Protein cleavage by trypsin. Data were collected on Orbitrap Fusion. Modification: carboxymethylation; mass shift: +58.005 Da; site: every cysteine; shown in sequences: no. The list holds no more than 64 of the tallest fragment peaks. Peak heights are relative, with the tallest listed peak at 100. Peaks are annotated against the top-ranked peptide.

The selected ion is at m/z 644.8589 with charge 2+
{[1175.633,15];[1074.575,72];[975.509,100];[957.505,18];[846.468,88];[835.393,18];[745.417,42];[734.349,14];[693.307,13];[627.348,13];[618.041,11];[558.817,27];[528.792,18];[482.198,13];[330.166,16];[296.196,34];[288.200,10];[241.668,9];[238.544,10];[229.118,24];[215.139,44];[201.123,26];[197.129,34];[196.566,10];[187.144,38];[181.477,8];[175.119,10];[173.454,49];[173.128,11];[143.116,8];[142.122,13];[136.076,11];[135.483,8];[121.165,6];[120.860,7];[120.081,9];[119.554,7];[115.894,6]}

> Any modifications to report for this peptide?
None.

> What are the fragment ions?
y1 = 175.119, y2 = 288.200, y6 = 745.417, y7 = 846.468, y8 = 975.509, y9 = 1074.575, y10 = 1175.633, b2 = 215.139, y5-NH3 = 627.348, y8-H2O = 957.505, y9-H2O++ = 528.792, b2-H2O = 197.129, b3-H2O = 296.196, a2 = 187.144, int(TV-CO) = 173.128, int(TV) = 201.123, int(VE) = 229.118, int(TVE) = 330.166

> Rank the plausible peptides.
LTVETTQDILR
Conf.: 99%

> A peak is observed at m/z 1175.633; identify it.
The ion observed at m/z 1175.633 is y10. It represents the last 10 residues (TVETTQDILR), charge 1+.

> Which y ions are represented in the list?
y1, y2, y6, y7, y8, y9 and y10.

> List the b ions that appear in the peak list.
b2.

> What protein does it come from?
Cell surface A33 antigen (Gpa33, Q9JKA5), residues 22 to 32.